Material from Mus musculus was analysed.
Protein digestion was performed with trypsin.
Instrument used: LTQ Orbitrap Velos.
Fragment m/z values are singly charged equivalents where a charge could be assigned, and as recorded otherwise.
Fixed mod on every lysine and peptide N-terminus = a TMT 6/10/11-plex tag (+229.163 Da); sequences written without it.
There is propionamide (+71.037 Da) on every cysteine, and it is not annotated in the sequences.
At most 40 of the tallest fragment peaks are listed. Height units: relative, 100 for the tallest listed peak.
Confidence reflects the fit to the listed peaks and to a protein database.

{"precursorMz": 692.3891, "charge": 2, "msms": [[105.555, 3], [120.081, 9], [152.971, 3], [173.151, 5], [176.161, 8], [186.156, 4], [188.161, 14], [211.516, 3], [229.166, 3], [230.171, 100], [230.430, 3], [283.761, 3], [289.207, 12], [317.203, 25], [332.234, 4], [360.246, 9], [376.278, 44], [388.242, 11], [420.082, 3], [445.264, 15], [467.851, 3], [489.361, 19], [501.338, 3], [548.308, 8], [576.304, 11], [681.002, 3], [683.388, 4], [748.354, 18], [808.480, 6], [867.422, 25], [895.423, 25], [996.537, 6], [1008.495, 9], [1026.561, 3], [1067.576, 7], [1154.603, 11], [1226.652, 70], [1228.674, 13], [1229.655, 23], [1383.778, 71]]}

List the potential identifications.
SAGMDGFLK
Certainty: very strong, 99%
Runners-up: nothing close

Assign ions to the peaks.
ion	m/z
imm F	120.081
intact tag	230.171
a1	289.207
b1	317.203
a2	360.246
y1	376.278
b2	388.242
b3	445.264
y2	489.361
a4	548.308
b4	576.304
precursor-H2O++	683.388
b6	748.354
y5	808.480
a7	867.422
b7	895.423
y7	996.537
b8	1008.495
y8	1067.576
precursor	1383.778

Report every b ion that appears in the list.
b1, b2, b3, b4, b6, b7 and b8.

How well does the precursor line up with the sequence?
The computed m/z is 692.3890; the error is therefore +0.2 ppm.

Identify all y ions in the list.
y1, y2, y5, y7 and y8.